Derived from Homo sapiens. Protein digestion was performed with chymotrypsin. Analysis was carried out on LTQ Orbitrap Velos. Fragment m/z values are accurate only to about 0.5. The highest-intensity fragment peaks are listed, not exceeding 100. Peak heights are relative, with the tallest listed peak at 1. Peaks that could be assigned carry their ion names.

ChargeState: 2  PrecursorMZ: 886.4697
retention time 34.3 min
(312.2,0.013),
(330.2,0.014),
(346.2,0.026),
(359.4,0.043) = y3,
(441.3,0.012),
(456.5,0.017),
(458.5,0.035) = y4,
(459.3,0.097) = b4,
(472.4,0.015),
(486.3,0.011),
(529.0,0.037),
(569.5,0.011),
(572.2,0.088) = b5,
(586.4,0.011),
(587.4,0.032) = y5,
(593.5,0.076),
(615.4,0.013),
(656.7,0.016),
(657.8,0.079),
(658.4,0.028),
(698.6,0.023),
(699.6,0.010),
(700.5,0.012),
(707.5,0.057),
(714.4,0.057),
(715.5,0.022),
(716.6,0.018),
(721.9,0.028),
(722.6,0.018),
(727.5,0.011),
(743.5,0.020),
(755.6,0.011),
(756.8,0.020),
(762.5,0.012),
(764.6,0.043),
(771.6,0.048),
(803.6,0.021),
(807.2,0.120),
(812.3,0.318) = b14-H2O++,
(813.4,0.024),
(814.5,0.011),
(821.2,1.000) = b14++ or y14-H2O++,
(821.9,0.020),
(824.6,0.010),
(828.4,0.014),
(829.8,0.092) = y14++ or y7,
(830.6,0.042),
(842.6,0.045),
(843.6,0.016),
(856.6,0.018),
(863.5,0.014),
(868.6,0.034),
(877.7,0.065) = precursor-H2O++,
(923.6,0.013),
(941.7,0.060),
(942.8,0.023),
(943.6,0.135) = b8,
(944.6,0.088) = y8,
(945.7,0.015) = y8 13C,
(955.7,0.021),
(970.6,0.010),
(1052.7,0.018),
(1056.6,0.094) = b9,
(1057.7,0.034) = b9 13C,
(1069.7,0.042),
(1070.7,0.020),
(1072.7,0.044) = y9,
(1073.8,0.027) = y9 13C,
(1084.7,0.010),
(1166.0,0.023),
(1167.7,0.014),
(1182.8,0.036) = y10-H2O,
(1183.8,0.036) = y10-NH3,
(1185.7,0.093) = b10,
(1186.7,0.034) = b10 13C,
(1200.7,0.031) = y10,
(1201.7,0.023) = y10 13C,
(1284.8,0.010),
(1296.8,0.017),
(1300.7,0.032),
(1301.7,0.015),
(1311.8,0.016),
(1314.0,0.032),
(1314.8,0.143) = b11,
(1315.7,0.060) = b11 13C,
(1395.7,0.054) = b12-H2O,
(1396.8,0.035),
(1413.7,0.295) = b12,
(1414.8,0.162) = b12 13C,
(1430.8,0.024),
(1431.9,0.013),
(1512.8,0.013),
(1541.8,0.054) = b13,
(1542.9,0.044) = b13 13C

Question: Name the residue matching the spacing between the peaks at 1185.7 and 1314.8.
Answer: The gap equals 129.1 and corresponds to glutamate (E), which has a residue mass of 129.0.

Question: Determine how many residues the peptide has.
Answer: Peptide length = 15 residues.

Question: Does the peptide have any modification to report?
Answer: Yes: acetylation on the N-terminus.

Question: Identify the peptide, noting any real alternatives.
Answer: [+42.0106]-ASEELQKDLEEVKVL (confidence 99%)

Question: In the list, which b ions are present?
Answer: b4, b5, b8, b9, b10, b11, b12 and b13.

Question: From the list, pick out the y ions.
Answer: y3, y4, y5, y8, y9 and y10.

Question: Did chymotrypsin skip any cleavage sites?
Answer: The chain stayed uncut after L5 and L9, which makes 2.

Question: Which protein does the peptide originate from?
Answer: Calcyclin-binding protein (CACYBP, Q9HB71), residues 2 to 16.